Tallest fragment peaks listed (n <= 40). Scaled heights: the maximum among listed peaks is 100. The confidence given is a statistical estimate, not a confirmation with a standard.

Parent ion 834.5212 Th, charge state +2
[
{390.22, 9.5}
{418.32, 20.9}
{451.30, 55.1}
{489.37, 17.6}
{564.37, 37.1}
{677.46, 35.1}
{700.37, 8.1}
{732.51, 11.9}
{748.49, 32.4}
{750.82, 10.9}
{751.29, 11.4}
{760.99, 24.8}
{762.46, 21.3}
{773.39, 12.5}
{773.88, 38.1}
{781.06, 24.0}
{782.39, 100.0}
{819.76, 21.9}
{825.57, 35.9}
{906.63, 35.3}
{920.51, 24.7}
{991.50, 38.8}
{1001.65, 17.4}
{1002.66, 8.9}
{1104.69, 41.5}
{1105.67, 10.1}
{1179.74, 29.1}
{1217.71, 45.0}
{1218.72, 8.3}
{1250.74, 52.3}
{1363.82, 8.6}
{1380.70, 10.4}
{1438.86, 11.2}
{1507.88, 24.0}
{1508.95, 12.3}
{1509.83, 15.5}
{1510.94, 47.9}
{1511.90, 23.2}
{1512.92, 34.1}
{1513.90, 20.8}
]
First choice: (tmtpro)-LASWSAALLK(tmtpro) [firm, 99%]
PTMs: a TMTpro tag on the N-terminus and a TMTpro tag on K10
Elemental formula: C66[13C]14H132N14[15N]4O19
Monoisotopic mass: 1667.0267 Da
Matched intensity: 55%
Cleavages seen: 8 of 9
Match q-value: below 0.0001
Species: Streptomyces formicae
Marked peaks: 451.30 = y1 | 564.37 = y2 | 677.46 = y3 | 748.49 = y4 | 819.76 = y5 | 906.63 = y6 | 1179.74 = y8 | 1250.74 = y9 | 418.32 = b1 | 489.37 = b2 | 762.46 = b4 | 920.51 = b6 | 991.50 = b7 | 1104.69 = b8 | 1217.71 = b9 | 390.22 = a1 | 825.57 = parent-H2O++ | 1105.67 = b8 13C | 1218.72 = b9 13C

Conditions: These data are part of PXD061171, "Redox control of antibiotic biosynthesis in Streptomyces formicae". The biological material was derived from Streptomyces formicae. Recorded for this sample: material: whole-cell biomass; medium: SFM agar; time: 5 days growth. Proteolytic enzyme: trypsin. For these measurements the instrument was Orbitrap Eclipse and fragmentation was done by CID. Low-resolution MS/MS; allow 0.5 m/z on fragment masses.